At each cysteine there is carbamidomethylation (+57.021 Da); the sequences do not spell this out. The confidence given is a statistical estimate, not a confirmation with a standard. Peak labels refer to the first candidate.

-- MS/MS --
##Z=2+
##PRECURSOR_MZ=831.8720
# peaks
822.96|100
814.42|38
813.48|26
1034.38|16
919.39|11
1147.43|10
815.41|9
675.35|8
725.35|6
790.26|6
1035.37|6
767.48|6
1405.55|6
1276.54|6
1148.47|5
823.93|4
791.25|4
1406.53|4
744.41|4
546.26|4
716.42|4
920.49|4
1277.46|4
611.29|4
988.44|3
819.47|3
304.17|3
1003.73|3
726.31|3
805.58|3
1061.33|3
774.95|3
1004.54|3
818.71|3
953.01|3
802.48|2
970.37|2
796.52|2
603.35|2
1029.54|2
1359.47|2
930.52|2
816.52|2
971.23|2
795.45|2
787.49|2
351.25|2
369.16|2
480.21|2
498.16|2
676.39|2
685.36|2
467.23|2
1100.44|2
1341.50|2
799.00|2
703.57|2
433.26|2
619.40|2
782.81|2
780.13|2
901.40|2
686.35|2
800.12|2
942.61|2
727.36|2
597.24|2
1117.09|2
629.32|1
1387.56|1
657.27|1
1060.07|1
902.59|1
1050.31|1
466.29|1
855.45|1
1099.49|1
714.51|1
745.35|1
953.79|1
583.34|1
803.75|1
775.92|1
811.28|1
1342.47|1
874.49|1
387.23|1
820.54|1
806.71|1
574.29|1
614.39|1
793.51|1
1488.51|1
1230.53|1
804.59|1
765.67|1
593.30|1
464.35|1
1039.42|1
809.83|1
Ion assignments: 304.17 [y2], 546.26 [y4], 611.29 [b5-H2O], 675.35 [y5], 676.39 [y5+i], 716.42 [a6], 744.41 [b6], 745.35 [b6+i], 767.48 [y12²⁺], 790.26 [y6], 822.96 [parent-H2O²⁺], 919.39 [y7], 920.49 [y7+i], 970.37 [b8-H2O], 988.44 [b8], 1034.38 [y8], 1035.37 [y8+i], 1147.43 [y9], 1148.47 [y9+i], 1276.54 [y10], 1277.46 [y10+i], 1359.47 [b11], 1405.55 [y11], 1406.53 [y11+i]
Ranked matches:
1. EKEELDEDELEER 0.99
Chemical formula: C67H107N17O32
Monoisotopic mass: 1661.7268 Da
Error: +1.6 ppm
Share of listed intensity explained: 52%
Cleavages seen: 10 of 12
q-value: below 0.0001
Residues whose order the peaks leave open: L10-E11, E12-R13

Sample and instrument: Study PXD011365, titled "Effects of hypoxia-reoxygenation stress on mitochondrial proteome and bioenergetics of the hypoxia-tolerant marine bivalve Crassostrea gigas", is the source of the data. The sample under study is from Magallana gigas. The sample: material: gill mitochondria; extract: phosphoprotein-enriched mitochondrial proteins. Proteins were proteolysed with trypsin. Fragment tolerance: 0.5 m/z.